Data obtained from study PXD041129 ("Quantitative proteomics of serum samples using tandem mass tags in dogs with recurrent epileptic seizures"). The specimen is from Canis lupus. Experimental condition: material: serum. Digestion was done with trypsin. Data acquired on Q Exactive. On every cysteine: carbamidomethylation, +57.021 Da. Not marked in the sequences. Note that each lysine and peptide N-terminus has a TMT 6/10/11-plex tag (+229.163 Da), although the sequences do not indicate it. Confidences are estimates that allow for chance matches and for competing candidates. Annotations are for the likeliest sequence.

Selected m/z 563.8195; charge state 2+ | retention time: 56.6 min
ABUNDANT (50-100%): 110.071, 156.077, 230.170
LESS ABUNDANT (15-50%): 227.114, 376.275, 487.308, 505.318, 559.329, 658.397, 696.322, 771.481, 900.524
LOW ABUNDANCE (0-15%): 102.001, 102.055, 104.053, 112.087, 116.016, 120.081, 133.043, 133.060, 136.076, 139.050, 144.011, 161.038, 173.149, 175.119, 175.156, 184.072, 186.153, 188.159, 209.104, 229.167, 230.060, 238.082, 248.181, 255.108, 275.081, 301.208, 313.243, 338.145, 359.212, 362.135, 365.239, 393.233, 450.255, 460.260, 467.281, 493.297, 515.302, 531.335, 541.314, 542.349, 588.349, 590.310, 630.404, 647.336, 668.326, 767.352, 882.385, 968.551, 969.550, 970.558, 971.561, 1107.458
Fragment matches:
102.055  immonium E
110.071  immonium H
156.077  y1
209.104  y2-H2O
227.114  y2
230.170  cleaved tag
338.145  y3-H2O
359.212  b1
460.260  b2
531.335  a3
541.314  b3-H2O
559.329  b3
630.404  a4
658.397  b4
771.481  b5
900.524  b6
971.561  b7
Candidate sequences:
* ETVVLEAH (99%)
Mods: only the fixed ones
Matched intensity: 56%
Cleavages seen: 7 of 7
Precursor neutral mass: 1125.624 Da